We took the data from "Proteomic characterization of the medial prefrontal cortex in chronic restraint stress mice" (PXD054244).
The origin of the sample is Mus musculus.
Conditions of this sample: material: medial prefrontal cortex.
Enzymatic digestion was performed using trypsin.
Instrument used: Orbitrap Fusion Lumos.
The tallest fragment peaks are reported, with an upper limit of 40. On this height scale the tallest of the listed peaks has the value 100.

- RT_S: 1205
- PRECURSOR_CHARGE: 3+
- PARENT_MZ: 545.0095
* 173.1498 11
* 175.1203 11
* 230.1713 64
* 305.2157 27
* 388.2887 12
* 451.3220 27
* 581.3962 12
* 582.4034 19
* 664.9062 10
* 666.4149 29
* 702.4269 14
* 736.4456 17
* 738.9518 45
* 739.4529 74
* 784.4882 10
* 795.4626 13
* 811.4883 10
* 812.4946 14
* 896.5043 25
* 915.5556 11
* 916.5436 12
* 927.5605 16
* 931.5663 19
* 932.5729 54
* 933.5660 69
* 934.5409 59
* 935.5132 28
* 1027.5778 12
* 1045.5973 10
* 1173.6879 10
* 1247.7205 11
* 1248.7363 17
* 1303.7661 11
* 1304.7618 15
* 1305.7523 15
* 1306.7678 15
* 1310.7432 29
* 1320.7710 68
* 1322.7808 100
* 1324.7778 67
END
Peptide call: [TMTpro]-K[TMTpro]ETGSAK[TMTpro], probability 90%
Mods: a TMTpro tag on the N-terminus, a TMTpro tag on K1 and a TMTpro tag on K7
Precursor mass error: +2.4 ppm
Explained intensity: 10%
Backbone bonds with an ion: 3 of 6
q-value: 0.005
Neutral mass: 1632.007 Da
Order taken from the database: E2-T3, G4-A6
Fragment annotation:
| m/z | ion |
|---|---|
| 305.2157 | intact tag |
| 451.3220 | y1 |
| 666.4149 | y4 |
| 896.5043 | y6 |